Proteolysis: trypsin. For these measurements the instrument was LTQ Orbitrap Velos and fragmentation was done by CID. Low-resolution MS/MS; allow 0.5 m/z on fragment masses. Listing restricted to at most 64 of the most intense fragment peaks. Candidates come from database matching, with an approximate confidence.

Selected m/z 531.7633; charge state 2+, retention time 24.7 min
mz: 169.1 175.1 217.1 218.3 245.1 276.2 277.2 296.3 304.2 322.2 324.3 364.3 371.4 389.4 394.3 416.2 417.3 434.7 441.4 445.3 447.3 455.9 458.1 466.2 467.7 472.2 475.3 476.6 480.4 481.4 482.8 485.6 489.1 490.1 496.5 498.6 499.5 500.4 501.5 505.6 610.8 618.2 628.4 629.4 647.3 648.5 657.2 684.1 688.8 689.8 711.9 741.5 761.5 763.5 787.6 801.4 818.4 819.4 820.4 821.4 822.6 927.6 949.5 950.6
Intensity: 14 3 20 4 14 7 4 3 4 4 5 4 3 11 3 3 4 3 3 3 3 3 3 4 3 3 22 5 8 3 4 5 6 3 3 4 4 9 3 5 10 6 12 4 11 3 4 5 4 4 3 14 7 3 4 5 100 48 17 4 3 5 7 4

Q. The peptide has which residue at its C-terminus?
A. Residue: arginine (R).

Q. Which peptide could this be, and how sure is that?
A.
  LMGNEELTR (prob. 99%)

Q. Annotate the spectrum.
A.
175.1 → y1
276.2 → y2
389.4 → y3
647.3 → y5
761.5 → y6
818.4 → y7
949.5 → y8
475.3 → y8++
245.1 → b2
416.2 → b4
500.4 → y4-H2O
801.4 → y7-NH3
657.2 → b6-NH3
217.1 → a2
501.5 → y4-H2O isotope
648.5 → y5 isotope
819.4 → y7 isotope
950.6 → y8 isotope